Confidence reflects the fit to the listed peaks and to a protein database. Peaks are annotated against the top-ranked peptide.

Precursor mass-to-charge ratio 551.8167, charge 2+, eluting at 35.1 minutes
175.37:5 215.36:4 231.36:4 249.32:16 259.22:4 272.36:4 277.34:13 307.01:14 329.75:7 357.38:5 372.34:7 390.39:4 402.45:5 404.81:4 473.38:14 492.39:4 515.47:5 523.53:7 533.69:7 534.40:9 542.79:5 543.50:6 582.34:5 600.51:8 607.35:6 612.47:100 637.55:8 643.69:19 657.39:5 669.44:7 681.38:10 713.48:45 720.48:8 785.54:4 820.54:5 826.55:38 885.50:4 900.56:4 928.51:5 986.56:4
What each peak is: 515.47 is y(4) | 612.47 is y(5) | 307.01 is y(5) 2+ | 713.48 is y(6) | 357.38 is y(6) 2+ | 826.55 is y(7) | 277.34 is b(2) | 390.39 is b(3) | 928.51 is b(8) | 259.22 is b(2)-H2O | 372.34 is b(3)-H2O | 473.38 is b(4)-H2O | 249.32 is a(2) | 900.56 is a(8)
Proposed sequence: EFLTPINIR
Match confidence: secure
Elemental formula: C51H83N13O14 | Theoretical neutral mass: 1101.6182 Da | Stretches of unproven order: E1-F2, I6-I8

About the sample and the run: Recorded for this sample: run type: fraction series; organism: Candidatus Nanohaloarchaeum antarcticus with Halorubrum lacusprofundi (enrichment co-culture); material: cells (whole cell protein extract); extract: SDS-PAGE gel slice, in-gel trypsin digest; fraction: gel slice below 52 kDa. The protease used was trypsin. Note that the instrument was Orbitrap Fusion Lumos. Expect fragment mass errors of up to 0.5 m/z.